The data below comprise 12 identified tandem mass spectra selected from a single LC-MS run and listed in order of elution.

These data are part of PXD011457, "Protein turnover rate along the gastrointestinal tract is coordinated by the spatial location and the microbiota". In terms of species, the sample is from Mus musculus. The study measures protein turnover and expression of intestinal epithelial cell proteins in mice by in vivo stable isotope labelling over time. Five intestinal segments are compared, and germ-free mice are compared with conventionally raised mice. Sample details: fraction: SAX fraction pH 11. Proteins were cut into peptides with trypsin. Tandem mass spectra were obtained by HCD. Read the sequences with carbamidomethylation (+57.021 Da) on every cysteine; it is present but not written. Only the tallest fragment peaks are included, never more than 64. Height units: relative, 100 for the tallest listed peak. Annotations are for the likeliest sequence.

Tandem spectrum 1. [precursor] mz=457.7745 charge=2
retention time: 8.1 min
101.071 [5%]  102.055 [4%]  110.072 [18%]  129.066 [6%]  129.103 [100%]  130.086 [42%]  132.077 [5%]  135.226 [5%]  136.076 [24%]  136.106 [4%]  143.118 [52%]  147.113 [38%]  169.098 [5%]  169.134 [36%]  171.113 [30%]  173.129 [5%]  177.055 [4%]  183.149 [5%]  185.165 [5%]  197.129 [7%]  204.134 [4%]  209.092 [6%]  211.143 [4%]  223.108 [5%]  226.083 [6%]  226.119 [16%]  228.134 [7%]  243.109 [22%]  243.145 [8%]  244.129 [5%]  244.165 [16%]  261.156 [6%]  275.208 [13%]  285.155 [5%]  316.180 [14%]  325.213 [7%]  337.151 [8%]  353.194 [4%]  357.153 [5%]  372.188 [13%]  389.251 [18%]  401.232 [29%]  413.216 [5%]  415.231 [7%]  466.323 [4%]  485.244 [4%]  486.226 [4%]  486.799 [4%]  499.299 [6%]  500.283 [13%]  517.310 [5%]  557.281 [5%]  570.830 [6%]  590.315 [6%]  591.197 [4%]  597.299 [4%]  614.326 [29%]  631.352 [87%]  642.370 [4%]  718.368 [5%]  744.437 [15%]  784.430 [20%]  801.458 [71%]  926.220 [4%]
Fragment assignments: y1 = 147.113, y2 = 275.208, y3 = 389.251, y4 = 517.310, y5 = 631.352, y5++ = 316.180, y6 = 744.437, y7 = 801.458, y7++ = 401.232, b2 = 171.113, y1-H2O = 129.103, y1-NH3 = 130.086, y4-H2O = 499.299, y4-NH3 = 500.283, y5-NH3 = 614.326, y7-NH3 = 784.430, a2 = 143.118, internal-IN = 228.134, internal-NQ = 243.109, internal-NK = 243.145, internal-GIN = 285.155, internal-NQN = 357.153, internal-GINQ = 413.216, internal-NQNK = 485.244, Q immonium = 101.071
Possible sequences:
  LGINQNKK, near certain, 99%
PTMs: none
Precursor error: -0.1 ppm
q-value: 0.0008

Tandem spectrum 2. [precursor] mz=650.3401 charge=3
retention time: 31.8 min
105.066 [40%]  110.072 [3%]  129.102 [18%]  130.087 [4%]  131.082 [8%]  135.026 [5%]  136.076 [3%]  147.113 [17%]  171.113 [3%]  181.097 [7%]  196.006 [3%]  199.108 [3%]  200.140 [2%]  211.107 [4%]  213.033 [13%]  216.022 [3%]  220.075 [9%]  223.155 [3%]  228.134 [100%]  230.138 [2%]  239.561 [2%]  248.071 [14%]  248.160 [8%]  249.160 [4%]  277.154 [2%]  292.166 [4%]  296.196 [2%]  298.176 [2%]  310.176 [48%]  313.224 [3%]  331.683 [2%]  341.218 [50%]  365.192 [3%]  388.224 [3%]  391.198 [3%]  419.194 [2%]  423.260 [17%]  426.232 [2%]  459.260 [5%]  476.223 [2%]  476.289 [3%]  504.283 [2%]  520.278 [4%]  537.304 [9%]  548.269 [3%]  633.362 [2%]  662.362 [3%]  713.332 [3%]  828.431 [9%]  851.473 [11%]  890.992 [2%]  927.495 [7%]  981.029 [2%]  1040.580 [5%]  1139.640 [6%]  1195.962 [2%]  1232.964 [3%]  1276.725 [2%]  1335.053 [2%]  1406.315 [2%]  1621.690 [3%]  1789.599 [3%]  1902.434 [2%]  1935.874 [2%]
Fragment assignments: y1 = 147.113, y2 = 248.160, y7 = 828.431, y8 = 927.495, y9 = 1040.580, y10 = 1139.640, y11 = 1276.725, y15++ = 851.473, b2 = 248.071, y1-H2O = 129.102, y1-NH3 = 130.087, a2 = 220.075, H immonium = 110.072
Possible sequences:
  SCPTVQHVLVAHRTDTK, near certain, 99%
PTMs: only the fixed ones
Precursor error: +1.8 ppm
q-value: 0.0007

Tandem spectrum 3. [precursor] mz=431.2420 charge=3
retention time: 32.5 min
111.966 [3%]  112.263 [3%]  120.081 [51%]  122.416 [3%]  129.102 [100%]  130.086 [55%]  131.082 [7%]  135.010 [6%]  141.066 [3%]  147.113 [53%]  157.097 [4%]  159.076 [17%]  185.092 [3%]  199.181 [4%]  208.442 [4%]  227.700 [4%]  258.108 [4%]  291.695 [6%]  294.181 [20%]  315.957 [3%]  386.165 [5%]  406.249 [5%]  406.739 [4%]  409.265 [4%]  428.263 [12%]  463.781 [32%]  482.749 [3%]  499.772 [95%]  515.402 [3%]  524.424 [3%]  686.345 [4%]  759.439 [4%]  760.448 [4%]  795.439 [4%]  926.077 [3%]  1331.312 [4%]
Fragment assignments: y1 = 147.113, y2 = 294.181, b2 = 157.097, b5++ = 291.695, b7++ = 406.739, b9++ = 499.772, y1-NH3 = 130.086, b7-NH3 = 795.439, a2 = 129.102, F immonium = 120.081
Possible sequences:
  GVRIRETADFK, near certain, 99%
PTMs: none
Precursor error: -0.2 ppm
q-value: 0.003

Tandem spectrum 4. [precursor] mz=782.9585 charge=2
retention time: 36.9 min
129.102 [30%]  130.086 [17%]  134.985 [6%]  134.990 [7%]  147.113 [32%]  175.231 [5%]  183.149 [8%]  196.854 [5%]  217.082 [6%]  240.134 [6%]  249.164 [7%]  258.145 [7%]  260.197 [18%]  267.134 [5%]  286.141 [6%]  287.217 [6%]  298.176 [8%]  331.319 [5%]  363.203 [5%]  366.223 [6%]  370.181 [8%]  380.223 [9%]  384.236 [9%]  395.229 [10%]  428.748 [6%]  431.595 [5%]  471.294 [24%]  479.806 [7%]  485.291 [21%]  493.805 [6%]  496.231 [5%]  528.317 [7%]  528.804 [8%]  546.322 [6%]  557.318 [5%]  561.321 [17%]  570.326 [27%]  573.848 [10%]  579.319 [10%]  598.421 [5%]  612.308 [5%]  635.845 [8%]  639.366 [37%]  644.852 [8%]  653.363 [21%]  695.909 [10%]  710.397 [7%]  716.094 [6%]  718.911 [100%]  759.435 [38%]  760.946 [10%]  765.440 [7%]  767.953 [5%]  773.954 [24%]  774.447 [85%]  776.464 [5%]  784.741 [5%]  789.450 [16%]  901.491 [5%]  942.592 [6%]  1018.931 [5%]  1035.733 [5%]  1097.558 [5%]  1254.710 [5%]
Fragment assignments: y1 = 147.113, y2 = 260.197, y5 = 579.319, y7 = 789.450, y7++ = 395.229, b3 = 384.236, b6 = 776.464, b8++ = 493.805, b11++ = 653.363, y1-H2O = 129.102, y1-NH3 = 130.086, b3-H2O = 366.223, b6-NH3 = 759.435, b6-NH3++ = 380.223, b7-NH3++ = 428.748, b8-NH3++ = 485.291, b9-H2O++ = 528.317, b9-NH3++ = 528.804, b11-NH3++ = 644.852, parent-H2O++ = 773.954, parent-NH3++ = 774.447, internal-PIS = 298.176
Possible sequences:
  NLRRVHPISTMIK, very likely, 90%
PTMs: none
Precursor error: -0.4 ppm
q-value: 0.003

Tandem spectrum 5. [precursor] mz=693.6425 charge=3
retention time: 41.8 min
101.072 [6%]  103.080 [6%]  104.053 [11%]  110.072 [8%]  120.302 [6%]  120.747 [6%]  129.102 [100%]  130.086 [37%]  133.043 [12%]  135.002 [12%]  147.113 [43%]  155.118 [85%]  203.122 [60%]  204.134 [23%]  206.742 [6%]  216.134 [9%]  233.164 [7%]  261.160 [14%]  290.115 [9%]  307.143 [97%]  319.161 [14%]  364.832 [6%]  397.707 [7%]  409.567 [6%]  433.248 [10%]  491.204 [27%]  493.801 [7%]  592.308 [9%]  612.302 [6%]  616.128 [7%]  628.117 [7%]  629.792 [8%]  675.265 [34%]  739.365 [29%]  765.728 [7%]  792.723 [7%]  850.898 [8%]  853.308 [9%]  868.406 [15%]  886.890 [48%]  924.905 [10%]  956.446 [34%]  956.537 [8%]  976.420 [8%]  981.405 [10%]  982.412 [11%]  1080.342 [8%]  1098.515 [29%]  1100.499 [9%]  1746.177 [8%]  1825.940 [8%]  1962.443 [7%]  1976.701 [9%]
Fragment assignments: y1 = 147.113, y2 = 307.143, y7 = 981.405, y7++ = 491.204, y14++ = 924.905, b6 = 739.365, b9 = 1098.515, b14++ = 886.890, y1-H2O = 129.102, y1-NH3 = 130.086, y2-NH3 = 290.115, a2 = 203.122, Q immonium = 101.072, M immonium = 104.053, H immonium = 110.072, C(cam) immonium = 133.043, y7 M+1 = 982.412
Possible sequences:
  VMSQRHMIDGRWCDCK, very likely, 90%
PTMs: only the fixed ones
Precursor error: -0.5 ppm
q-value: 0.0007

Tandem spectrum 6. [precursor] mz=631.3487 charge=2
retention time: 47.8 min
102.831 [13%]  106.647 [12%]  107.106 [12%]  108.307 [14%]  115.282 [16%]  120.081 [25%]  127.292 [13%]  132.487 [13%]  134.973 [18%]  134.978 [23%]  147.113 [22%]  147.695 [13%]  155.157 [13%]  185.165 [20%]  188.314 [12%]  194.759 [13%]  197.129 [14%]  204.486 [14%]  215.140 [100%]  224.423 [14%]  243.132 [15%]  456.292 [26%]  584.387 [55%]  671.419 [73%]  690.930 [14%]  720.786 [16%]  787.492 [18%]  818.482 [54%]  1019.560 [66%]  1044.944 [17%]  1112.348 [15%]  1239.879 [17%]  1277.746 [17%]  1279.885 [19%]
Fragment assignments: y1 = 147.113, y5 = 584.387, y6 = 671.419, y7 = 818.482, y9 = 1019.560, b2 = 243.132, a2 = 215.140, F immonium = 120.081
Possible sequences:
  EISNFSPIARK, near certain, 99%
PTMs: none
Precursor error: +0.2 ppm
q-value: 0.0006

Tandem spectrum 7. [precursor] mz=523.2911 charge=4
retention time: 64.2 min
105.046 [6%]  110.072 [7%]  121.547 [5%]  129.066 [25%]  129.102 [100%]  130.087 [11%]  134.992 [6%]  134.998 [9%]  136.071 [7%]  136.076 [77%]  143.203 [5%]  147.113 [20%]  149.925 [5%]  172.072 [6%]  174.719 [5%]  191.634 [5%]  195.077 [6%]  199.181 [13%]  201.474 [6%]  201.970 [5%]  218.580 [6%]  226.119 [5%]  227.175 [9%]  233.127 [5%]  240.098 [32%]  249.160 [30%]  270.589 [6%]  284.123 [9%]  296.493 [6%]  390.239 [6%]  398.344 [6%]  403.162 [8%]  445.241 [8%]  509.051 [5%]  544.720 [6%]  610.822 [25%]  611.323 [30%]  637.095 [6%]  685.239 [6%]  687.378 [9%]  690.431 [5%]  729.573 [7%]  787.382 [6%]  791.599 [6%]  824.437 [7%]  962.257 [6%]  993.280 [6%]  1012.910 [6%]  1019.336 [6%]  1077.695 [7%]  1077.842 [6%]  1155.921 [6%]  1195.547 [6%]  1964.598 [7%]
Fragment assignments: y1 = 147.113, y4 = 445.241, y6 = 687.378, y7 = 824.437, y11++ = 610.822, b2 = 240.098, b3 = 403.162, y1-H2O = 129.102, y1-NH3 = 130.087, b5-H2O = 611.323, internal-PGE = 284.123, internal-YII = 390.239, H immonium = 110.072, Y immonium = 136.076
Possible sequences:
  (-17.03)-QQYIILKPGEIHKNPSNK, very likely, 90%
PTMs: cyclisation to pyroglutamate on the N-terminus
Precursor error: +1.6 ppm
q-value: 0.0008

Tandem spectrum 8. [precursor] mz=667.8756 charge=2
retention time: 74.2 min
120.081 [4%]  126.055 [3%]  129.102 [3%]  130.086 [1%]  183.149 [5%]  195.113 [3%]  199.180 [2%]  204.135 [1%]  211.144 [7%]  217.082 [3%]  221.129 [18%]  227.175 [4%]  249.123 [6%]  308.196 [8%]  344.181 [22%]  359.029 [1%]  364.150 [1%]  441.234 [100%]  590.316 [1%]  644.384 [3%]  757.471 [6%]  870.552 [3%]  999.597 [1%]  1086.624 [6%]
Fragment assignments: y5 = 644.384, y6 = 757.471, y7 = 870.552, y8 = 999.597, y9 = 1086.624, b2 = 249.123, y1-H2O = 129.102, y1-NH3 = 130.086, a2 = 221.129, internal-FSE = 364.150, F immonium = 120.081
Possible sequences:
  TFSEILNRVQK, near certain, 99%
PTMs: none
Precursor error: +0.9 ppm
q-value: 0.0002

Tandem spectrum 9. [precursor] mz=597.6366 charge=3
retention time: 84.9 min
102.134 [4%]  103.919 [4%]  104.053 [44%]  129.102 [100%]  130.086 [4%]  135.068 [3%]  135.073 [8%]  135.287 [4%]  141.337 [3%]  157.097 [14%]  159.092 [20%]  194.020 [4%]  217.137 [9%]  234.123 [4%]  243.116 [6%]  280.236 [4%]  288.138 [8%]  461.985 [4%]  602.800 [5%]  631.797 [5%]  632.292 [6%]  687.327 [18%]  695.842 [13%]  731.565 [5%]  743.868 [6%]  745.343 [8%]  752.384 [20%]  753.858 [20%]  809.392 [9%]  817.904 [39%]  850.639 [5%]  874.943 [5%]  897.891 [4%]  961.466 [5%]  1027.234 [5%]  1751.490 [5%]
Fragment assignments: y9++ = 602.800, y10++ = 695.842, y11++ = 752.384, y12++ = 817.904, b2 = 157.097, b3 = 288.138, y1-NH3 = 130.086, y10-NH3++ = 687.327, y11-NH3++ = 743.868, y12-NH3++ = 809.392, a2 = 129.102, M immonium = 104.053, W immonium = 159.092
Possible sequences:
  GVMLWGWRERVCNK, very likely, 90%
PTMs: only the fixed ones
Precursor error: +0.6 ppm
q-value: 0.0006

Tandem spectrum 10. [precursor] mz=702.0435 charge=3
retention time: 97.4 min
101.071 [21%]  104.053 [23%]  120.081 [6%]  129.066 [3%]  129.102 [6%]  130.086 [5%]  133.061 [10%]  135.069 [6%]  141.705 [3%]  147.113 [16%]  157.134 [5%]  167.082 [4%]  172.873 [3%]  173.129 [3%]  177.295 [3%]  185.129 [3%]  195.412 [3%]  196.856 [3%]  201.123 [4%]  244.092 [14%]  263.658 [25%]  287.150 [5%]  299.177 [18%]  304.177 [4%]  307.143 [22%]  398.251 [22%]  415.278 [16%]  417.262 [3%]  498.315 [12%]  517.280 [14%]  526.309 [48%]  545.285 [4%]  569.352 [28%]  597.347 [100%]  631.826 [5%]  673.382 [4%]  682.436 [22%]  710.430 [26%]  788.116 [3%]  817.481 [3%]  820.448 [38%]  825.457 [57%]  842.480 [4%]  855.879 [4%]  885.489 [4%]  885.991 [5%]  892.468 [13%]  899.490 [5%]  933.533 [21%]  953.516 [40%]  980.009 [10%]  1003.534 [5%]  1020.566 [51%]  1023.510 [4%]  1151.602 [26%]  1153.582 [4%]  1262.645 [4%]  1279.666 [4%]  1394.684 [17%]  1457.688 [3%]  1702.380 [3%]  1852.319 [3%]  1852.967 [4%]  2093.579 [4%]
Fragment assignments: y1 = 147.113, y2 = 307.143, y4 = 517.280, y5 = 673.382, y6 = 820.448, y7 = 933.533, y8 = 1020.566, y9 = 1151.602, y10 = 1279.666, y11 = 1394.684, b4 = 398.251, b5 = 526.309, b5++ = 263.658, b6 = 597.347, b6++ = 299.177, b7 = 710.430, b8 = 825.457, b9 = 953.516, b16++ = 899.490, y1-H2O = 129.102, y1-NH3 = 130.086, y8-NH3 = 1003.534, y10-NH3 = 1262.645, y10-NH3++ = 631.826, b11-H2O = 1153.582, a5 = 498.315, a6 = 569.352, a7 = 682.436, internal-GA = 129.066, internal-AL-CO = 157.134, internal-SL-CO = 173.129, internal-AL = 185.129, internal-SL = 201.123, internal-DQ = 244.092, internal-FR = 304.177, internal-LFR = 417.262, Q immonium = 101.071, M immonium = 104.053, F immonium = 120.081
Possible sequences:
  RGALQAIDQMSLFRPLCK, near certain, 99%
PTMs: only the fixed ones
Precursor error: +0.3 ppm
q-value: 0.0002

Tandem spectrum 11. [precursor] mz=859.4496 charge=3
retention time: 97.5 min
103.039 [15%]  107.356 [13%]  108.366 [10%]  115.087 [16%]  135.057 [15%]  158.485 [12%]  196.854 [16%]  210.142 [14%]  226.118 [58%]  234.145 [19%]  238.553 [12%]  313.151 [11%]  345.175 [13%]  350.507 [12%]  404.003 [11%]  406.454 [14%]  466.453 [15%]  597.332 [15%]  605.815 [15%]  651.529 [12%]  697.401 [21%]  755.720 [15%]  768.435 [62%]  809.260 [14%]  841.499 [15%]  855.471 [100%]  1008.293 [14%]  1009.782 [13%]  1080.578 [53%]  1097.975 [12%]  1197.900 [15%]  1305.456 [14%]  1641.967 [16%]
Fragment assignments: y2 = 234.145, b6 = 697.401, b7 = 768.435, b8 = 855.471, b10 = 1080.578, b11++ = 597.332, y3-NH3 = 345.175, internal-PQ = 226.118, internal-SPQ = 313.151
Possible sequences:
  NRLEALASPQIVASFTSQSVDQSK, very likely, 90%
PTMs: none
Precursor error: +1.1 ppm
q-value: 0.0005

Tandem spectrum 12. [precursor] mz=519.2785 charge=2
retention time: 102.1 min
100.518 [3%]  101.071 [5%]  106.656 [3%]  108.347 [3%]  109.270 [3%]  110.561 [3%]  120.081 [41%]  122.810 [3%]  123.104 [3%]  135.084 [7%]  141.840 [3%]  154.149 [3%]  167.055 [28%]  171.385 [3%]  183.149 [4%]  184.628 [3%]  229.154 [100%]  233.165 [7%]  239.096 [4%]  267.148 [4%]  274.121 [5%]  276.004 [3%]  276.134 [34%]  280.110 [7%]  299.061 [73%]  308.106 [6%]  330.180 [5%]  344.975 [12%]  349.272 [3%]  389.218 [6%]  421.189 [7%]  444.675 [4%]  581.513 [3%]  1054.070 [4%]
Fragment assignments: y2 = 229.154, b2 = 276.134, b3 = 389.218, internal-IC = 274.121, internal-CF-CO = 280.110, internal-CF = 308.106, internal-ICF = 421.189, Q immonium = 101.071, F immonium = 120.081
Possible sequences:
  FQICFIPI, very likely, 85%
PTMs: only the fixed ones
Precursor error: +0.8 ppm
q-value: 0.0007